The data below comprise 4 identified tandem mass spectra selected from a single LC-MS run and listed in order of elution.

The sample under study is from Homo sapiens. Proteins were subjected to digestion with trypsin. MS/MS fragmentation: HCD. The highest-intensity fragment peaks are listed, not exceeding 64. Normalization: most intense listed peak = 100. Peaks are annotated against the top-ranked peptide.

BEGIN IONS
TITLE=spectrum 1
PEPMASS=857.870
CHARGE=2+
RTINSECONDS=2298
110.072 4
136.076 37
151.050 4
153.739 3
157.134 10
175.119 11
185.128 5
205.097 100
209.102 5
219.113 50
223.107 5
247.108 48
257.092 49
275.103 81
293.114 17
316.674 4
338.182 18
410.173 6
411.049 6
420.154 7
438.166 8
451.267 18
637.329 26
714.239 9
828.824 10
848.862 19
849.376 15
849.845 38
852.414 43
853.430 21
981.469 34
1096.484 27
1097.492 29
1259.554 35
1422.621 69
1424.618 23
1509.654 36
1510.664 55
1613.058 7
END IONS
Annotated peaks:
m/z 136.08: immonium Y
m/z 175.12: y1
m/z 275.10: b2-H2O
m/z 293.11: b2
m/z 338.18: y2
m/z 438.17: b3-H2O
m/z 451.27: y3
m/z 637.33: y5
m/z 848.86: prec-H2O^2
m/z 852.41: y7
m/z 981.47: y8
m/z 1096.48: y9
m/z 1097.49: y9+i
m/z 1259.55: y10
m/z 1422.62: y11
m/z 1509.65: y12
m/z 1510.66: y12+i
Suggested sequence: (ac)-YSYYDESQGEIYR
Confidence: very high, 99%
Next best: n/a

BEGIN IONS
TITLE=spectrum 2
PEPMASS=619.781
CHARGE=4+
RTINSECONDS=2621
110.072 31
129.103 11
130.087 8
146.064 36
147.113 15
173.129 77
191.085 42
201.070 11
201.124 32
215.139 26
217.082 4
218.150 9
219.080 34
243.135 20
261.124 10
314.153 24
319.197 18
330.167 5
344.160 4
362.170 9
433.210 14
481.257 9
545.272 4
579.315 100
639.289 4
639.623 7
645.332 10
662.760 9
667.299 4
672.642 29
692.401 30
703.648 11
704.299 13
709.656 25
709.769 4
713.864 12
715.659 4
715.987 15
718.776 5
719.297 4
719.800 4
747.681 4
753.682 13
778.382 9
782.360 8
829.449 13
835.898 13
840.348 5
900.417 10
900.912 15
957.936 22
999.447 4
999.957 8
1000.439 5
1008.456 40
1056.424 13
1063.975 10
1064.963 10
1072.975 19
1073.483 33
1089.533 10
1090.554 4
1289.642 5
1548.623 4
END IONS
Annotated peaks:
m/z 110.07: immonium H
m/z 129.10: y1-H2O
m/z 130.09: y1-NH3
m/z 147.11: y1
m/z 191.09: a2
m/z 201.07: b2-H2O
m/z 201.12: y2-NH3
m/z 215.14: internal LQ(deam)-CO
m/z 217.08: internal TD
m/z 218.15: y2
m/z 219.08: b2
m/z 243.14: internal LQ(deam)
m/z 261.12: internal PY
m/z 314.15: b3-H2O
m/z 319.20: y3
m/z 330.17: internal SLQ(deam)
m/z 344.16: internal PYT-H2O
m/z 362.17: internal PYT
m/z 433.21: internal PYTA
m/z 545.27: y9^2
m/z 579.32: y5
m/z 645.33: y11^2
m/z 672.64: y17^3
m/z 692.40: y6
m/z 713.86: y12^2
m/z 715.66: y18^3
m/z 778.38: y13^2
m/z 782.36: y20^3
m/z 829.45: y7
m/z 835.90: y14^2
m/z 900.42: y15^2
m/z 900.91: y15^2+i
m/z 957.94: y16^2
m/z 999.45: y17-H2O^2
m/z 999.96: y17-H2O^2+i
m/z 1008.46: y17^2
m/z 1063.98: y18-H2O^2
m/z 1072.98: y18^2
m/z 1073.48: y18^2+i
m/z 1089.53: y9
Suggested sequence: MSLQ(deam)TDEDEHSIEMHLPYTAK
Confidence: high, 95%
Next best: n/a

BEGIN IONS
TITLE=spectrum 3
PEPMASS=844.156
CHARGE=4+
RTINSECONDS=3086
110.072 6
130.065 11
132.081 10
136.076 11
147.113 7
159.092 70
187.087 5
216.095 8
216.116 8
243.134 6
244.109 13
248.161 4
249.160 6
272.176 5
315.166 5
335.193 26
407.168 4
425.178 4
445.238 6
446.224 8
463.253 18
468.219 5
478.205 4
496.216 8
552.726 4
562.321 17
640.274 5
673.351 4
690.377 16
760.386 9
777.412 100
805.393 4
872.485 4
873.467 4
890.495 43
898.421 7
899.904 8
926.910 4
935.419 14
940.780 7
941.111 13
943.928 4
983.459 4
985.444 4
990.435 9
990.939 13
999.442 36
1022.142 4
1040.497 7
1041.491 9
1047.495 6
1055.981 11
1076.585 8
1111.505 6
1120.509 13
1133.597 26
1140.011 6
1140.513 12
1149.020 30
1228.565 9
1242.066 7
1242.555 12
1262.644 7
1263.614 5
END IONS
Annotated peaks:
m/z 110.07: immonium H
m/z 136.08: immonium Y
m/z 147.11: y1
m/z 243.13: internal LE
m/z 244.11: internal GW
m/z 248.16: y2
m/z 315.17: internal SQV
m/z 335.19: y3
m/z 445.24: y4-H2O
m/z 446.22: y4-NH3
m/z 463.25: y4
m/z 562.32: y5
m/z 673.35: y6-NH3
m/z 690.38: y6
m/z 760.39: y7-NH3
m/z 777.41: y7
m/z 872.49: y8-H2O
m/z 873.47: y8-NH3
m/z 890.50: y8
m/z 926.91: b18-H2O^2
m/z 990.94: b19-H2O^2
m/z 1047.50: b20-H2O^2
m/z 1076.59: y9
m/z 1133.60: y10
m/z 1140.51: b22-H2O^2
m/z 1262.64: y11
Suggested sequence: (ac)-EASHAGSWYTASGPQLNAQLEGWLSQVQSTK
Confidence: high, 90%
Next best: n/a

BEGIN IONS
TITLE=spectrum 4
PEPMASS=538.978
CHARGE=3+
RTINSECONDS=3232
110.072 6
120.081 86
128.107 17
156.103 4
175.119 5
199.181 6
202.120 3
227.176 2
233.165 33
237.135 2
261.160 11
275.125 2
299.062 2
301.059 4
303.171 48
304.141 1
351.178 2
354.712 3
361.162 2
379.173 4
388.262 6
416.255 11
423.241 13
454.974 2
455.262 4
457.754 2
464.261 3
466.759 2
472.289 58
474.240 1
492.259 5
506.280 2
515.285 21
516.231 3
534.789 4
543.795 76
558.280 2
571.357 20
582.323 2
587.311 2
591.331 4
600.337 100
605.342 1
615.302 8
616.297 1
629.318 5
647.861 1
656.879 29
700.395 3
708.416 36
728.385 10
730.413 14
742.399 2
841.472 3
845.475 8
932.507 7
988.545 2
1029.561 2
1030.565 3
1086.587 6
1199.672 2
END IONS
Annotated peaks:
m/z 110.07: immonium H
m/z 120.08: immonium F
m/z 128.11: a1
m/z 156.10: b1
m/z 175.12: y1
m/z 199.18: internal IL-CO
m/z 227.18: internal IL
m/z 233.17: internal FI-CO
m/z 237.14: internal HV
m/z 261.16: internal FI
m/z 275.13: internal HH
m/z 303.17: b2
m/z 354.71: y6^2
m/z 379.17: internal GPSH
m/z 388.26: a3
m/z 416.26: b3
m/z 423.24: y7^2
m/z 455.26: y4-NH3
m/z 457.75: y8-H2O^2
m/z 466.76: y8^2
m/z 472.29: y4
m/z 506.28: y9-H2O^2
m/z 515.29: y9^2
m/z 534.79: y10-H2O^2
m/z 543.80: y10^2
m/z 558.28: internal PSHHV
m/z 571.36: y5
m/z 591.33: y11-H2O^2
m/z 600.34: y11^2
m/z 656.88: y12^2
m/z 708.42: y6
m/z 730.41: y13^2
m/z 845.48: y7
m/z 932.51: y8
m/z 1029.56: y9
m/z 1086.59: y10
m/z 1199.67: y11
Suggested sequence: (ac)-IFILGPSHHVPLSR
Confidence: very high, 99%
Next best: n/a